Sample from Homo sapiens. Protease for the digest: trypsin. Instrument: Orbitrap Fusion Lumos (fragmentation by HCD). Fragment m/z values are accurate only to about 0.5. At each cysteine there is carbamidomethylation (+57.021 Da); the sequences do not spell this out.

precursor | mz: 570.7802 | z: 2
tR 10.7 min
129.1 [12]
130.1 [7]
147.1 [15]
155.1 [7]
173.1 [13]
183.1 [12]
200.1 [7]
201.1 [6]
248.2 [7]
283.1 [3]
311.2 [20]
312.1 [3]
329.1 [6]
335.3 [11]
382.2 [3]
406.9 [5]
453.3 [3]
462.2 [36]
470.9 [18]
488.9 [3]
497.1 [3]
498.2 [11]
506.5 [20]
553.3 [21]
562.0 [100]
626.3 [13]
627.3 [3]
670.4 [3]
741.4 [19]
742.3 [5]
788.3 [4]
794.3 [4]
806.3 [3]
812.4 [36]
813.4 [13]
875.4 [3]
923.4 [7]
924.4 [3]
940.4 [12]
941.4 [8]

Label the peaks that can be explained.
y1 147.1
y2 248.2
y3 335.3
y4 498.2
y5 626.3
y6 741.4
y7 812.4
y7^2 406.9
y8 940.4
y8^2 470.9
y9^2 506.5
b2 201.1
b3 329.1
b7 806.3
y1-18 129.1
y7-18 794.3
y8-17 923.4
y8-18^2 462.2
b2-18 183.1
b3-18 311.2
b4-18 382.2
b5-18 497.1
b7-18 788.3
b8-18 875.4
a2 173.1
precursor-18^2 562.0
y5 isotope 627.3
y6 isotope 742.3
y7 isotope 813.4
y8-17 isotope 924.4
y8 isotope 941.4

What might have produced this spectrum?
EAQADKYSTK
Confidence: 0.99
Could also be: -